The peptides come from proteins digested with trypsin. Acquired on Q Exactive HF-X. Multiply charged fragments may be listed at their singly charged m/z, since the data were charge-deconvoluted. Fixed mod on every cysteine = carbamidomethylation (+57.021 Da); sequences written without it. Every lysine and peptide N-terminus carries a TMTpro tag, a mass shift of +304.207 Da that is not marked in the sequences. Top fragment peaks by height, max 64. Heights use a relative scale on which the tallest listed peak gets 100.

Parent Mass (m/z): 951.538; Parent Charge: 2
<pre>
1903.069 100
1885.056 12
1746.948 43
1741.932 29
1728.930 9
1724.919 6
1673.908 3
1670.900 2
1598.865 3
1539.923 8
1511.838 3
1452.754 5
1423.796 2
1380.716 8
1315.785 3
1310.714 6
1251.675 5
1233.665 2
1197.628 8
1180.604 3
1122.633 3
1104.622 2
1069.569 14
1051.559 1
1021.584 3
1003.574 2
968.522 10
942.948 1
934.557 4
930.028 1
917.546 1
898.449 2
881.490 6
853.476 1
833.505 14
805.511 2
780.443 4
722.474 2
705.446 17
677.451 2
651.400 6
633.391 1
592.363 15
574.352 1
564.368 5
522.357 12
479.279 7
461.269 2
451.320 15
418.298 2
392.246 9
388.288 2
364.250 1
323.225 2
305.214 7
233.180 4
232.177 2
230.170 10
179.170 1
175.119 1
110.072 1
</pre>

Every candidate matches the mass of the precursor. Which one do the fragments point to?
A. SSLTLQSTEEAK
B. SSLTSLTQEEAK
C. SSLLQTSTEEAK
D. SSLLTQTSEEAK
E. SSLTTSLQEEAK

C, namely SSLLQTSTEEAK. b and y ion matches: 16 for A, 12 for B, 20 for C, 16 for D and 14 for E.

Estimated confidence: 99%
Explained peaks: whole tag = 305.214 | a1 = 364.250 | b1 = 392.246 | y1 = 451.320 | b2-H2O = 461.269 | b2 = 479.279 | y2 = 522.357 | a3 = 564.368 | b3-H2O = 574.352 | b3 = 592.363 | y3-H2O = 633.391 | y3 = 651.400 | a4 = 677.451 | b4 = 705.446 | y4 = 780.443 | a5 = 805.511 | b5 = 833.505 | y5 = 881.490 | b6 = 934.557 | y6 = 968.522 | b7-H2O = 1003.574 | b7 = 1021.584 | y7-H2O = 1051.559 | y7 = 1069.569 | b8-H2O = 1104.622 | b8 = 1122.633 | y8-NH3 = 1180.604 | y8 = 1197.628 | b9-H2O = 1233.665 | b9 = 1251.675 | y9 = 1310.714 | b10 = 1380.716 | y10 = 1423.796